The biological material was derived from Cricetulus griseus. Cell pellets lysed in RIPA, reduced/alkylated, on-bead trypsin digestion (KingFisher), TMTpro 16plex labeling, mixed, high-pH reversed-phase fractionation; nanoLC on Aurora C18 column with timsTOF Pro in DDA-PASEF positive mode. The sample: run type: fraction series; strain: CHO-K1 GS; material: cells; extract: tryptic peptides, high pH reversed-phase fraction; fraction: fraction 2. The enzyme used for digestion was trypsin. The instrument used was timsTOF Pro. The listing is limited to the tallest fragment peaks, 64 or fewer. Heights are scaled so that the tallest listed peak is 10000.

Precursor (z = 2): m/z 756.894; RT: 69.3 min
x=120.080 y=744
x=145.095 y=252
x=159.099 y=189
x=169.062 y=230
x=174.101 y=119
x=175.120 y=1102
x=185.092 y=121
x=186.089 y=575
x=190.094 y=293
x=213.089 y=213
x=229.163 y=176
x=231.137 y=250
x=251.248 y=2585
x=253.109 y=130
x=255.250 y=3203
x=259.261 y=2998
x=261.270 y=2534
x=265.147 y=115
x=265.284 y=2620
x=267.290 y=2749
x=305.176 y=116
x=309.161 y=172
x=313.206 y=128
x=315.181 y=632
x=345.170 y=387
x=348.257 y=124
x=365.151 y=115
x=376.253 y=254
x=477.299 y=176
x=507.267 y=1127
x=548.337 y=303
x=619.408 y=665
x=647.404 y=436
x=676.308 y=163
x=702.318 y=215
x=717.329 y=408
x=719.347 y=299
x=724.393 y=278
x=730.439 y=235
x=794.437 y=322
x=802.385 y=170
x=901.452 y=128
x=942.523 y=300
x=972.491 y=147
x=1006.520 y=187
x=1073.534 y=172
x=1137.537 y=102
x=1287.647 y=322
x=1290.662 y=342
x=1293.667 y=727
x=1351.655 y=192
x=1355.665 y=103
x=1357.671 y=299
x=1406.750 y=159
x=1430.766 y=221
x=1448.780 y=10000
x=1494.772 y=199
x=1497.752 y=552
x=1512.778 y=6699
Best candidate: (tmtpro)-ATAVM(ox)PDGQFR
Posterior probability: 90%
Mods: a TMTpro tag on the N-terminus and oxidation on M5; Elemental formula: C59[13C]7H106N16[15N]2O20S; Theoretical neutral mass: 1511.7727 Da; Cleavages seen: 7 of 10; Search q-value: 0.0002; Order not fixed by the main ion series: P6-D7, G8-F10
Assigned peaks:
immonium F: 120.080
y1: 175.120
a1: 348.257
b1: 376.253
b2: 477.299
y4: 507.267
b3: 548.337
a4: 619.408
b4: 647.404
y6-NH3: 702.318
y6: 719.347
b5-CH4SO: 730.439
b5: 794.437
y7-CH4SO: 802.385
y8-CH4SO: 901.452
b7-CH4SO: 942.523
y9-CH4SO: 972.491
b7: 1006.520
y10-CH4SO: 1073.534
y10: 1137.537
parent: 1512.778